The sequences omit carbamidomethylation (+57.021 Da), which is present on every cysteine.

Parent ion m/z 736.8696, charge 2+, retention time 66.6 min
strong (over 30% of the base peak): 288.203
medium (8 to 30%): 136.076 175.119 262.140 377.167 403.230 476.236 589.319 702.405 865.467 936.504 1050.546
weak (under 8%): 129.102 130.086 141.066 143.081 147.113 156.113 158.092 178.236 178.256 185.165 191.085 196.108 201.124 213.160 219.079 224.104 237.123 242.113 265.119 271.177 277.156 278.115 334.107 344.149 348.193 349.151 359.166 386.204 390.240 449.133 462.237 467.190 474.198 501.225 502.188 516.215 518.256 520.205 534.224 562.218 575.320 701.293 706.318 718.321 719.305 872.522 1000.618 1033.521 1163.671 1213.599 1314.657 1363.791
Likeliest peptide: GTTYNAYLIVDDK (near certain)
Calculated mass: 1471.7195 Da | Matched intensity: 33% | Backbone bonds with an ion: 10 of 12 | Precursor neutral mass: 1471.725 Da
Annotation: y(1)-H2O (129.102); y(1)-NH3 (130.086); immonium Y (136.076); b(2)-H2O (141.066); y(1) (147.113); b(3)-H2O (242.113); y(2) (262.140); int. AYL (348.193); int. YNA (349.151); y(3) (377.167); int. YLI (390.240); int. NAYL (462.237); y(4) (476.236); b(5)-NH3 (520.205); y(5) (589.319); y(6) (702.405); y(7) (865.467); y(8) (936.504); y(9)-NH3 (1033.521); y(9) (1050.546); y(11) (1314.657)
Probably co-isolated: IVEGTQSMTVYKPITTLATR (3+, m/z 737.07): y(1) (175.119); b(2) (213.160); y(8) (872.522); y(9) (1000.618); y(10) (1163.671); y(12) (1363.791)

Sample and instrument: Sample: Moorella thermoacetica ATCC 39073. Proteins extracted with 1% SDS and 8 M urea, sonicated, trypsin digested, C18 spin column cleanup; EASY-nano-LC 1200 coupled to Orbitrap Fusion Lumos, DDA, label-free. Sample details: strain: ATCC 39073. Proteins were digested with trypsin. Instrument: Orbitrap Fusion Lumos, HCD.